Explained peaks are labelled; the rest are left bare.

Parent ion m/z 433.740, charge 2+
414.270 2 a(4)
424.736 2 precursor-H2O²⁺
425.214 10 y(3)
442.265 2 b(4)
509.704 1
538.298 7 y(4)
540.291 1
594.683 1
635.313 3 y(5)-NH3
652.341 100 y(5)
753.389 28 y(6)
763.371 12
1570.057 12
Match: ITNIYSR, 99%
Modified residues: none; Molecular formula: C38H63N11O12; Calculated mass: 865.4658 Da; Matched intensity: 85%; Bond coverage: 4 of 6; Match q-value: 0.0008; Source protein: ABC-type transport system,alkanesulfonates-family extracellular solute-binding protein (ssuA, Q18C04); Observed mass: 865.465 Da

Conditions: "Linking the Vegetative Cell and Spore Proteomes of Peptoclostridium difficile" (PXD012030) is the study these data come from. Material from Clostridioides difficile 630 was analysed. For digestion, trypsin was used.